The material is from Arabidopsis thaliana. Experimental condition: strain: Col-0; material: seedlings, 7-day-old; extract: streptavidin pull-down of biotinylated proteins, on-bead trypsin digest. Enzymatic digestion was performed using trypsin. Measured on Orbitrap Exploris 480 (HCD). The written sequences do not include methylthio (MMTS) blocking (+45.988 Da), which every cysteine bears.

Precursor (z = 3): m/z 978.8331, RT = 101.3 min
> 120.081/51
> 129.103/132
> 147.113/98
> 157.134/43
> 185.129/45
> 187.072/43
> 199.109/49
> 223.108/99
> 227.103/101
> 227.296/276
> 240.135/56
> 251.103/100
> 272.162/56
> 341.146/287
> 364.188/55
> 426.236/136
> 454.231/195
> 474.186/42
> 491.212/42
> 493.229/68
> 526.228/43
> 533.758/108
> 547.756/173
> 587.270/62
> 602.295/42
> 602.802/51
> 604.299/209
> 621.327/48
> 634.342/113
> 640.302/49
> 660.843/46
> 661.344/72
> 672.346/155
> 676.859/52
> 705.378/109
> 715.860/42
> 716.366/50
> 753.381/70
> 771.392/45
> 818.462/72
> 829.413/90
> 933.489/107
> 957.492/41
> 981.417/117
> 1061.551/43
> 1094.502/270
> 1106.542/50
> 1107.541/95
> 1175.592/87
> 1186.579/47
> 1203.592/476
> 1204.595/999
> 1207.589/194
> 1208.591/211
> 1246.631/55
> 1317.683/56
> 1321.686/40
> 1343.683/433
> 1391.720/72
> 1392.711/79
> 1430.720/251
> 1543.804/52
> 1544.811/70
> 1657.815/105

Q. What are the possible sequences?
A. SYIEKPNCIILAISPANQDLATSDAIK
ID confidence: 99%
Not ruled out: none

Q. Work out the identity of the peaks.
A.
y1-H2O: 129.103
y1: 147.113
LA-CO internal: 157.134
LA internal: 185.129
DA internal: 187.072
a2: 223.108
b2: 251.103
AIS internal: 272.162
b3: 364.188
PNCI internal: 474.186
b8++: 491.212
b4: 493.229
PANQD internal: 526.228
b9++: 547.756
PNCII internal: 587.270
b10++: 604.299
b5: 621.327
y6: 634.342
b11++: 660.843
b11++ iso1: 661.344
y13++: 672.346
y7: 705.378
y14++: 715.860
y14++ iso1: 716.366
y8: 818.462
y9: 933.489
b8: 981.417
y10: 1061.551
b9: 1094.502
y11: 1175.592
b10: 1207.589
b10 iso1: 1208.591
y12: 1246.631
y13: 1343.683
b12: 1391.720
b12 iso1: 1392.711
y14: 1430.720
y15: 1543.804
y15 iso1: 1544.811